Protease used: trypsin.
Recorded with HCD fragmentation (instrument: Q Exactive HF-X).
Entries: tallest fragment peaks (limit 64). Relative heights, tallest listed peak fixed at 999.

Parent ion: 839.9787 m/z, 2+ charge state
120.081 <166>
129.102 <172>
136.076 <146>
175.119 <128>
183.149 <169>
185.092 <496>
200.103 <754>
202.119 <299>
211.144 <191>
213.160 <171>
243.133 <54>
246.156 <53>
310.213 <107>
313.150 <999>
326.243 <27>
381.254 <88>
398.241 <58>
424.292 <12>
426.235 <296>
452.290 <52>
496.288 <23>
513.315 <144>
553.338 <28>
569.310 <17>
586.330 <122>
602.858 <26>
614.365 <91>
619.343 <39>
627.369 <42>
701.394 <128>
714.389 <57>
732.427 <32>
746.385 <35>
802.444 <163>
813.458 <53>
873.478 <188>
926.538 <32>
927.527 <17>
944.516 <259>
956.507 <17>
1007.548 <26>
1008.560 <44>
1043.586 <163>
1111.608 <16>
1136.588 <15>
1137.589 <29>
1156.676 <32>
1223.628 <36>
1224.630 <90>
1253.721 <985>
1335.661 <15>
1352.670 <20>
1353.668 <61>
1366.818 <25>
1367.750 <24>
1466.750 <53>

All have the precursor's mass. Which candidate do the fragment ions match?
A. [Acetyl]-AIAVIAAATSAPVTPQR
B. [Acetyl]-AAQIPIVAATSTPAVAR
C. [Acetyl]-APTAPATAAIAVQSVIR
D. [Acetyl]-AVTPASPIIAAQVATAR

B; [Acetyl]-AAQIPIVAATSTPAVAR. For the b and y ions, the match counts are 2 for A, 16 for B, 1 for C and 2 for D.

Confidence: 99%
Labelled peaks:
| m/z | ion |
|---|---|
| 175.119 | y1 |
| 246.156 | y2 |
| 513.315 | y5 |
| 614.365 | y6 |
| 701.394 | y7 |
| 802.444 | y8 |
| 873.478 | y9 |
| 944.516 | y10 |
| 1043.586 | y11 |
| 1156.676 | y12 |
| 1253.721 | y13 |
| 627.369 | y13 2+ |
| 1366.818 | y14 |
| 185.092 | b2 |
| 313.150 | b3 |
| 426.235 | b4 |
| 496.288 | y5-NH3 |
| 619.343 | b6-NH3 |
| 398.241 | a4 |
| 183.149 | internal-IP-CO |
| 200.103 | internal-AQ |
| 211.144 | internal-IP |
| 213.160 | internal-IV |
| 310.213 | internal-PIV |
| 452.290 | internal-QIPI |
| 553.338 | internal-PIVAAT |